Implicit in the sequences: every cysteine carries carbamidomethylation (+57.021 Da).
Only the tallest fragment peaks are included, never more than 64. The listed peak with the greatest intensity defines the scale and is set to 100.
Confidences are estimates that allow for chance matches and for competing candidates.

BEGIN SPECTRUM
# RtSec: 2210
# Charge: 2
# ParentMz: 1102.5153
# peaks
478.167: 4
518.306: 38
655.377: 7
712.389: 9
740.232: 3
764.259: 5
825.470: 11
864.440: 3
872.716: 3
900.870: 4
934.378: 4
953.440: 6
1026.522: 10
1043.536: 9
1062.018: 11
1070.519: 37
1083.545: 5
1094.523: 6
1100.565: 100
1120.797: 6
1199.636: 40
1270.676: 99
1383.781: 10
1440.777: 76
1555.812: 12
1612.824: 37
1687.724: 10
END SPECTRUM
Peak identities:
y11 1100.57
y12 1199.64
precursor-CH4SO++ 1070.52
y10-NH3 1026.52
y10 1043.54
y11-NH3 1083.55
Suggested sequence: DEREAM(ox)EAGVGNIAIDGSEPK - 0.60

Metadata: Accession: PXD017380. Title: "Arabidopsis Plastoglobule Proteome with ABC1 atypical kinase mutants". The material is from Arabidopsis thaliana. Protease for the digest: trypsin. Instrument of acquisition: Q Exactive.